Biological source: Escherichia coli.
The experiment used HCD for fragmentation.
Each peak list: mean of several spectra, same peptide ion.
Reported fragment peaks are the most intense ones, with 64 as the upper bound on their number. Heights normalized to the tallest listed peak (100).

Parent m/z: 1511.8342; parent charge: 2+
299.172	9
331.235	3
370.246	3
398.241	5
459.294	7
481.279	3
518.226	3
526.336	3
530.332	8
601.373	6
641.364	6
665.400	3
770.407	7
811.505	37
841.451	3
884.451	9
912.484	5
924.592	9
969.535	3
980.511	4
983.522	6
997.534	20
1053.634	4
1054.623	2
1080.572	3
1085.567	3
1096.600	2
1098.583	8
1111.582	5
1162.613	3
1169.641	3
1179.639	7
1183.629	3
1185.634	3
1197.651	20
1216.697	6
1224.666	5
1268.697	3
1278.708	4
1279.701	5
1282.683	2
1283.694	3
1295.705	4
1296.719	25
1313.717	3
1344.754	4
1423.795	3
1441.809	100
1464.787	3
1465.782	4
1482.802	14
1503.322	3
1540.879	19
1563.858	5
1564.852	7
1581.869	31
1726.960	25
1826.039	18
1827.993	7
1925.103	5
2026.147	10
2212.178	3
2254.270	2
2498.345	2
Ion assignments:
m/z 331.235: y3
m/z 459.294: y5
m/z 530.332: y6
m/z 601.373: y7
m/z 811.505: y9
m/z 924.592: y10
m/z 1053.634: y11
m/z 1216.697: y12
m/z 1344.754: y14
m/z 1441.809: y15
m/z 1540.879: y16
m/z 1726.960: y17
m/z 1826.039: y18
m/z 1925.103: y19
m/z 2026.147: y20
m/z 299.172: b3
m/z 398.241: b4
m/z 526.336: b5
m/z 641.364: b6
m/z 770.407: b7
m/z 884.451: b8
m/z 997.534: b9
m/z 1098.583: b10
m/z 1197.651: b11
m/z 1296.719: b12
m/z 1482.802: b13
m/z 1581.869: b14
m/z 2212.178: b20
m/z 1423.795: y15-18
m/z 980.511: b9-17
m/z 1080.572: b10-18
m/z 1179.639: b11-18
m/z 1278.708: b12-18
m/z 1279.701: b12-17
m/z 1464.787: b13-18
m/z 1465.782: b13-17
m/z 1563.858: b14-18
m/z 1564.852: b14-17
m/z 370.246: a4
m/z 969.535: a9
m/z 1169.641: a11
m/z 1503.322: p-17(2+)
m/z 481.279: internal PLAAGA
m/z 518.226: internal PGAYE
m/z 1054.623: y11 13C
Rank 1: IGQVKDENITVVWVPGAYELPLAAGALAK
Estimated confidence: 99%
Close rivals: none
Calculated monoisotopic mass: 3021.6539 Da; Share of listed intensity explained: 88%; Taxon: Escherichia coli